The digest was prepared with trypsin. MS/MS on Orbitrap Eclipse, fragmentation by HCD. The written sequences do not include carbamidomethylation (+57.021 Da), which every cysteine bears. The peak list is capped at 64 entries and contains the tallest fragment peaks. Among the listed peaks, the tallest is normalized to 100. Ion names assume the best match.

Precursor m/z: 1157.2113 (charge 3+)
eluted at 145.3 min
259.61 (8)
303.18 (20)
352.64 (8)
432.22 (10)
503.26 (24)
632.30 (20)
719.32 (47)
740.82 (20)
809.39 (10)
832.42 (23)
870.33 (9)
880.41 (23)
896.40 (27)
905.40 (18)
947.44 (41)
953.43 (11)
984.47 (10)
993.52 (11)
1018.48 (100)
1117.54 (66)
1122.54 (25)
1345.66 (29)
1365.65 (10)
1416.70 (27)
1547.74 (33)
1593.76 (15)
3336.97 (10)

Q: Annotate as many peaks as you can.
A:
| m/z | ion |
|---|---|
| 303.18 | y2 |
| 432.22 | y3 |
| 503.26 | y4 |
| 632.30 | y5 |
| 719.32 | y6 |
| 740.82 | b13 2+ |
| 809.39 | b7 |
| 832.42 | y7 |
| 880.41 | b8 |
| 896.40 | b16-H2O 2+ |
| 905.40 | b16 2+ |
| 947.44 | y8 |
| 953.43 | b17-NH3 2+ |
| 993.52 | b9 |
| 1018.48 | y9 |
| 1117.54 | y10 |
| 1122.54 | b10 |
| 1345.66 | y12 |
| 1365.65 | b12 |
| 1416.70 | y13 |
| 1547.74 | y14 |
| 1593.76 | b14 |

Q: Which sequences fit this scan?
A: DLHESLNALEDQDLDTLMADLVADISEAEQR
Reliability: confident, 99%

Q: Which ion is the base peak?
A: The peak at m/z 1018.48 belongs to y9, i.e. the last 9 residues (ADISEAEQR), charge 1+.